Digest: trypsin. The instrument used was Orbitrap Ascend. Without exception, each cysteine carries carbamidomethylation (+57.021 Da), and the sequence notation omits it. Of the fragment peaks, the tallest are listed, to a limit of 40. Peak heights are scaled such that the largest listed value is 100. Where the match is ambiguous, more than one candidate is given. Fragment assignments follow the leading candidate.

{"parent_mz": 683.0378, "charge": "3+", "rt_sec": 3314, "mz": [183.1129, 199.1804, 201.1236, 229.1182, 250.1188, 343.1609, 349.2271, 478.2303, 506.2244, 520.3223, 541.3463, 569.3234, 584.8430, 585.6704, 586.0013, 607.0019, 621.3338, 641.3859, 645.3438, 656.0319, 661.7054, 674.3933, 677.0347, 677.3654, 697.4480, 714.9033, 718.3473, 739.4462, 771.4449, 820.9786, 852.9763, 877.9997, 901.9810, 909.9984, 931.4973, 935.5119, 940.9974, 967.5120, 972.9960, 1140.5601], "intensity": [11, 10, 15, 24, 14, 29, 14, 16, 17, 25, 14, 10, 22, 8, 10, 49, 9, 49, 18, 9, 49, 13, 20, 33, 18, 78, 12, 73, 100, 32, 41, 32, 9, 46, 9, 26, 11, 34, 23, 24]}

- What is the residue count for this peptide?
  17 residues in total.

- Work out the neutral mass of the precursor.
  Multiplying (m/z − 1.00728) by 3 gives a neutral mass of 2046.092 Da.

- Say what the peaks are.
  a2 (201.1236) | b2 (229.1182) | b3 (343.1609) | y6(2+) (349.2271) | a4 (478.2303) | b4 (506.2244) | y9(2+) (520.3223) | y5 (541.3463) | y10(2+) (584.8430) | y15(3+) (607.0019) | y11(2+) (641.3859) | y16(3+) (645.3438) | precursor-64(3+) (661.7054) | precursor-18(3+) (677.0347) | precursor-17(3+) (677.3654) | y6 (697.4480) | y12(2+) (714.9033) | y13-64(2+) (739.4462) | y13(2+) (771.4449) | y14-64(2+) (820.9786) | y14(2+) (852.9763) | y15-64(2+) (877.9997) | y15(2+) (909.9984) | y16-64(2+) (935.5119) | y16(2+) (967.5120)

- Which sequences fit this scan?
  LDNYLM(ox)LEVKDRPVIGR - 99%